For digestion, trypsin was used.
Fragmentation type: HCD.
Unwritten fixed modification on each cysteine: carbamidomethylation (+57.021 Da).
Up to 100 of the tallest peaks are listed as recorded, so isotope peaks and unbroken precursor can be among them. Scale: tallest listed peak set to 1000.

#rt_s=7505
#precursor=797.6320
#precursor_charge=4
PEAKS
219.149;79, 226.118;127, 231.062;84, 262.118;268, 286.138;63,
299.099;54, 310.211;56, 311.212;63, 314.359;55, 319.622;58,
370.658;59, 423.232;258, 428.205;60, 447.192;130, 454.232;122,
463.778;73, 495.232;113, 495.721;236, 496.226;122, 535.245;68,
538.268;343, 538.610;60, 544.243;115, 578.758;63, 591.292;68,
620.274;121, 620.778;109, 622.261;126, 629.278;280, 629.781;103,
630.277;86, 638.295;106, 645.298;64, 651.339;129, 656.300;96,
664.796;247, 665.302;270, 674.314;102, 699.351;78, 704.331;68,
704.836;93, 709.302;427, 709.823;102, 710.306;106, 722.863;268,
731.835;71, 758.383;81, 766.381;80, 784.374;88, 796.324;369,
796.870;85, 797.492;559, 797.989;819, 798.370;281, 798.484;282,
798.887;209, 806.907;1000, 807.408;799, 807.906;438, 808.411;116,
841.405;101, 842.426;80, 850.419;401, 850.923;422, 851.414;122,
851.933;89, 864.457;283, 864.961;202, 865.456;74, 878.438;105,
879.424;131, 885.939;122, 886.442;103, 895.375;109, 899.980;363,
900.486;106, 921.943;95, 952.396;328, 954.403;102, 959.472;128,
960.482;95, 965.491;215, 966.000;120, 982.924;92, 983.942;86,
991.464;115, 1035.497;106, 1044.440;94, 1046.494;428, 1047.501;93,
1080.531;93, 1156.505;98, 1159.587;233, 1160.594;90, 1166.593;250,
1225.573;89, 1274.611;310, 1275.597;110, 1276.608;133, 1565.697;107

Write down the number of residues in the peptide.
31 residues in total.

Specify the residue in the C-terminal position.
Arginine, i.e. R.

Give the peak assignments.
- 423.23: y(3) +TFR
- 538.27: y(4) +D
- 651.34: y(5) +L
- 959.47: y(8) +NGH
- 1046.49: y(9) +S
- 1159.59: y(10) +L
- 1274.61: y(11) +D
- 722.86: y(13)^2 +GL
- 758.38: y(14)^2 +A
- 806.91: y(15)^2 +P
- 850.42: y(16)^2 +S
- 885.94: y(17)^2 +A
- 231.06: b(2) +DD
- 447.19: b(8)^2
- 495.72: b(9)^2 +P
- 544.24: b(10)^2 +P
- 638.30: b(12)^2 +ST
- 841.41: y(16)-H2O^2
- 535.25: b(10)-H2O^2
- 1156.51: b(11)-H2O
- 578.76: b(11)-H2O^2
- 629.28: b(12)-H2O^2
- 664.80: b(13)-H2O^2
- 226.12: int. PAG
- 286.14: int. PST
- 454.23: int. PPSTA
- 495.23: int. PPHY
- 496.23: b(9)^2 iso1
- 629.78: b(12)-H2O^2 iso1
- 630.28: b(12)-H2O^2 iso2
- 665.30: b(13)-H2O^2 iso1
- 807.41: y(15)^2 iso1
- 807.91: y(15)^2 iso2
- 808.41: y(15)^2 iso3
- 850.92: y(16)^2 iso1
- 886.44: y(17)^2 iso1
- 960.48: y(8) iso1
- 1047.50: y(9) iso1
- 1160.59: y(10) iso1

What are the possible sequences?
DDAPPHYPPPSTAAASPAGLDLSNGHLDTFR
Certainty: confident, 99%

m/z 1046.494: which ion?
Peak m/z 1046.494 -> y(9): the last 9 residues (SNGHLDTFR), charge 1+.

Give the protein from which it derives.
Zinc finger and BTB domain-containing protein 7B (ZBTB7B, O15156), residues 465 to 495.

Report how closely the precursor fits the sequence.
Taking 797.6324 as the calculated m/z, the error equals -0.6 ppm.